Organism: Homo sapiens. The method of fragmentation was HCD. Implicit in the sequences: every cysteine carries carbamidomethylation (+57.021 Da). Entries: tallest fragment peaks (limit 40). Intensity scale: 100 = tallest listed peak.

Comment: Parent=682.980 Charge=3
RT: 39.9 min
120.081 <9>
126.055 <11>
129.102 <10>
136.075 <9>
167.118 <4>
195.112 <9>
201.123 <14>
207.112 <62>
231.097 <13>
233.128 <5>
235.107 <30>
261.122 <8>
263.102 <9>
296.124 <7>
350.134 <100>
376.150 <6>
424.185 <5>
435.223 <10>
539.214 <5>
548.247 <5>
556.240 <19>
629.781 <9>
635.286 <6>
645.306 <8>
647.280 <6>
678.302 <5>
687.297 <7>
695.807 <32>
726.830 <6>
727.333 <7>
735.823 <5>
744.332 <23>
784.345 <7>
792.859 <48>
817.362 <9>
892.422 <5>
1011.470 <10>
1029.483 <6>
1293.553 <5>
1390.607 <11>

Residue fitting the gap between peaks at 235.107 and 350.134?
The residue matching the gap of 115.027 is aspartate (D), residue mass 115.027.

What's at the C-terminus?
N, that is, asparagine.

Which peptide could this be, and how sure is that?
SFDIPPPPMDEKHPYYN [0.99]

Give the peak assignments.
120.081 Imm-F, 136.075 Imm-Y, 167.118 int PP-CO, 195.112 int PP, 207.112 a2, 233.128 int PY-CO, 235.107 b2, 261.122 int PY, 263.102 int FD, 296.124 y2, 350.134 b3, 424.185 int PYY, 539.214 y4-NH3, 556.240 y4, 635.286 int PPPPMD, 647.280 y10^2, 687.297 y11-NH3^2, 695.807 y11^2, 735.823 y12-NH3^2, 744.332 y12^2, 784.345 y13-NH3^2, 792.859 y13^2, 1293.553 y10, 1390.607 y11

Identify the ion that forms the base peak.
It is b3 at m/z 350.134: the first 3 residues (SFD), charge 1+.